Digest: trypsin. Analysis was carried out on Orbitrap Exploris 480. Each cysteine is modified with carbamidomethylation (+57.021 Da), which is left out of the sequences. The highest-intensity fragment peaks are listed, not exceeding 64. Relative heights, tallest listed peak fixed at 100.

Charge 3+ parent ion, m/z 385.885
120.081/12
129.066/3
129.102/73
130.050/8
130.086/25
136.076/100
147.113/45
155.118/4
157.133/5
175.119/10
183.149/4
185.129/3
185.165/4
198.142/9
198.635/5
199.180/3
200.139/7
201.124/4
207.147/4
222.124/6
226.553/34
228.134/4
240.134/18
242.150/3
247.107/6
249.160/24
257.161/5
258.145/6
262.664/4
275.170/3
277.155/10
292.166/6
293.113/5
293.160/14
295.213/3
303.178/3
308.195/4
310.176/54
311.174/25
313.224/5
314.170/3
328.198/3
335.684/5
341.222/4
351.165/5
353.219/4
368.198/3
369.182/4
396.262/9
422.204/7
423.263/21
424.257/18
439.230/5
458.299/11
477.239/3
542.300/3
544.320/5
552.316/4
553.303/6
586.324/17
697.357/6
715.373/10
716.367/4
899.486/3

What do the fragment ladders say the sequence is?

The neutral mass calculated from the precursor m/z 385.885 and charge 3+ is 1154.633 Da.

y series from the C-terminal end, starting value H2O + H+ (19.018):
y1 147.113: +128.095 = K
y2 310.176: +163.063 = Y
y3 423.263: +113.087 = L/I
y4 586.324: +163.061 = Y
y5 715.373: +129.049 = E
y7 899.486: +184.113 = a gap consistent with A + L/I
Going from the last y ion to the whole peptide (MH+): 256.15 = a gap consistent with K + Q

b series, N-terminal residue first, counted from a proton (1.007):
b2 257.161: +256.154 = a gap consistent with K + Q
b3 328.198: +71.037 = A

Given the precursor mass, the b ion at 328.198 and the y ion at 715.373 break bonds that are 113.08 apart: L/I

From these steps alone: [256.154]ALEYLYK. Any L could be I.

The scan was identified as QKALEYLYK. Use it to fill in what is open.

QK weighs 256.154, for the gap of 256.154.
The whole peptide comes to 1154.634 Da, against 1154.633 measured.

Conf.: 0.99
Peak assignments: [(120.081, "b2-H2O 2+"), (129.102, "y1-H2O"), (130.086, "y1-NH3"), (136.076, "Y immonium"), (147.113, "y1"), (157.133, "internal AL-CO"), (185.129, "internal AL"), (200.139, "internal KA"), (240.134, "b2-NH3"), (257.161, "b2"), (277.155, "b5-NH3 2+"), (292.166, "y2-H2O"), (293.113, "internal EY"), (310.176, "y2"), (311.174, "b3-NH3"), (313.224, "internal KAL"), (314.170, "internal ALE"), (328.198, "b3"), (423.263, "y3"), (424.257, "b4-NH3"), (552.316, "b5-H2O"), (553.303, "b5-NH3"), (586.324, "y4"), (697.357, "y5-H2O"), (715.373, "y5"), (716.367, "b6-NH3"), (899.486, "y7")]